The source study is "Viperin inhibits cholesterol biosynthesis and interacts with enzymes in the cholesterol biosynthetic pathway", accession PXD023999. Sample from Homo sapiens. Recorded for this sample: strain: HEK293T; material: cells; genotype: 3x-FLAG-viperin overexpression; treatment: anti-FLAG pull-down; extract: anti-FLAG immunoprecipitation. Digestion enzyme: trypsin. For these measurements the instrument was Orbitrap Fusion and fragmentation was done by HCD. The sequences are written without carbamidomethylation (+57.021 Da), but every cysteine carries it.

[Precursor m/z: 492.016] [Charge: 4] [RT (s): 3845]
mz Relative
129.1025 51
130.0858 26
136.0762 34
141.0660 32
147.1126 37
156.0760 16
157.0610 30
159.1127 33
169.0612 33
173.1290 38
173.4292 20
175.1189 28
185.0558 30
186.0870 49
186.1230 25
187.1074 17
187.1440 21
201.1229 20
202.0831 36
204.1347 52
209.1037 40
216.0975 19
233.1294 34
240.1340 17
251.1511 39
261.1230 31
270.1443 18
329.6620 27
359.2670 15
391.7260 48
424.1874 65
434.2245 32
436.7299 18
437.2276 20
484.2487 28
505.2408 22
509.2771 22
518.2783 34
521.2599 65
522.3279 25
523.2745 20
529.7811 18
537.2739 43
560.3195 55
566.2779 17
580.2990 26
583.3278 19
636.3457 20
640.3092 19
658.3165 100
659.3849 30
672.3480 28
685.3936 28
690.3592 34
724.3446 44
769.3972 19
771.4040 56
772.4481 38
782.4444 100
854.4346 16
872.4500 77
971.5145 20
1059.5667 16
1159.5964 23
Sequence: ANVIHATVTSVTLHSTEGK (99%)
Modifications: none | Formula: C84H141N25O29 | Taxon: Homo sapiens | Measured neutral mass: 1964.035 Da
Peaks accounted for: 129.1025 is y1-H2O; 130.0858 is y1-NH3; 147.1126 is y1; 169.0612 is b2-NH3; 186.0870 is b2; 186.1230 is y2-H2O; 187.1074 is y2-NH3; 204.1347 is y2; 209.1037 is y4-NH3++; 329.6620 is y6++; 434.2245 is y4; 436.7299 is y8++; 437.2276 is y8++ isotope; 518.2783 is b5-NH3; 521.2599 is y5; 523.2745 is y15+++; 529.7811 is y10++; 580.2990 is y11++; 640.3092 is y6-H2O; 658.3165 is y6; 690.3592 is b7-NH3; 771.4040 is y7; 854.4346 is y8-H2O; 872.4500 is y8; 971.5145 is y9; 1159.5964 is y11
Further peaks fit a co-eluting peptide: SNPYYIVK [z=2] - 202.0831 is b2; 359.2670 is y3; 522.3279 is y4; 685.3936 is y5; 782.4444 is y6